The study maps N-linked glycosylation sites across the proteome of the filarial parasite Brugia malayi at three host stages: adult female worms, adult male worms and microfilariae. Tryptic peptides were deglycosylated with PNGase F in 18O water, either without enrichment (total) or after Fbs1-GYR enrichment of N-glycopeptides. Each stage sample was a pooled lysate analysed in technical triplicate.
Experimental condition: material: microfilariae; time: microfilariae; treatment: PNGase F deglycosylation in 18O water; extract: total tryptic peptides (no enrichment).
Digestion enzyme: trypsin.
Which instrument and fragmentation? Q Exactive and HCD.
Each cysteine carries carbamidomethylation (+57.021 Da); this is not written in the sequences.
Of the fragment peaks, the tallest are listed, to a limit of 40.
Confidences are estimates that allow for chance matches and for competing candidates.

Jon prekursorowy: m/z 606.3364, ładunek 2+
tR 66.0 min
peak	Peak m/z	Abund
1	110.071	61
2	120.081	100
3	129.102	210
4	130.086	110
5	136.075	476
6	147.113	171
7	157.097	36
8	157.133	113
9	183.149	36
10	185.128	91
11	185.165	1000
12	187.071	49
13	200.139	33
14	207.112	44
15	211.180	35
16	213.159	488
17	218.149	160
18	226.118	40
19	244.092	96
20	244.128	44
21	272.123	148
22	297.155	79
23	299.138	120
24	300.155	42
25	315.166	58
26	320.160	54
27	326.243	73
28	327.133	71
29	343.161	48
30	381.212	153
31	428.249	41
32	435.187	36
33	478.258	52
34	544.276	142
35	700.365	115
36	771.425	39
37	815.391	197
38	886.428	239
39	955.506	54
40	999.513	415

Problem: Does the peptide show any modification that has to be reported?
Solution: No modifications to list.

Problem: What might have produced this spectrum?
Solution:
* LVLADGVYYAK	almost certain

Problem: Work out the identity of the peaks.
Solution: a2 at 185.165; b2 at 213.159; imm Y at 136.075; y9 at 999.513; y8 at 886.428; y1-H2O at 129.102; y7 at 815.391; y1 at 147.113; y2 at 218.149; y3 at 381.212; internal-DGV at 272.123; y4 at 544.276; internal-YY-CO at 299.138; y6 at 700.365; internal-LA-CO at 157.133; y1-NH3 at 130.086; internal-ADG at 244.092; internal-LA at 185.128; b3 at 326.243; internal-YY at 327.133; internal-GVY at 320.160; internal-AD at 187.071; internal-ADGV at 343.161; internal-LAD at 300.155; internal-DGVY at 435.187; internal-GV at 157.097; y2-H2O at 200.139

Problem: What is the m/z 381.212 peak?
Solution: The ion observed at m/z 381.212 is y3. It represents the last 3 residues (YAK), charge 1+.

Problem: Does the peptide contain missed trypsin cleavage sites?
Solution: The peptide contains none.

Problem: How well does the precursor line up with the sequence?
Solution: theoretical_mz=606.3372; error=-1.3 ppm.

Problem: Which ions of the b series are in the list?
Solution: b2 and b3.